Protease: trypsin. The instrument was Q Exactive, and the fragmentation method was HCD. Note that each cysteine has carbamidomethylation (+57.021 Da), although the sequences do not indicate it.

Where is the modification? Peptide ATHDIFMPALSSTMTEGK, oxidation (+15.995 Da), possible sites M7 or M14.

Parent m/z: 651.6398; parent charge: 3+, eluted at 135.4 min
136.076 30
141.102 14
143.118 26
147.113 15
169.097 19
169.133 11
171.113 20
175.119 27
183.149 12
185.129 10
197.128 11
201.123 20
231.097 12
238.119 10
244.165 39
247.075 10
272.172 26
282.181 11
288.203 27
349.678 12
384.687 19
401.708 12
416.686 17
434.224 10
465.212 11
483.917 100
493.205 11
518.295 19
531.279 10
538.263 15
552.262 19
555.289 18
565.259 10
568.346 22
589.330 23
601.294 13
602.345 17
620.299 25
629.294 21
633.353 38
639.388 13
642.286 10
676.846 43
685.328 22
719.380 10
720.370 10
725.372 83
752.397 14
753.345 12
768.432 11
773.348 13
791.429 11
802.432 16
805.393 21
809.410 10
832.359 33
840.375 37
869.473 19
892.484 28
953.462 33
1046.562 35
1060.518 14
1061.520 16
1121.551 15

Ion(s) b7 at 832.359, y8 at 840.375 and y9 at 953.462: match for M7, no match for M14. Site assignment: M7 (ATHDIFM[+15.9949]PALSSTMTEGK).

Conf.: 0.99
Peak annotations: 147.113: y1, 416.686: b7^2, 434.224: y4, 465.212: b8^2, 538.263: b5, 565.259: y5, 685.328: b6, 753.345: y7, 832.359: b7, 840.375: y8, 953.462: y9, 1121.551: y11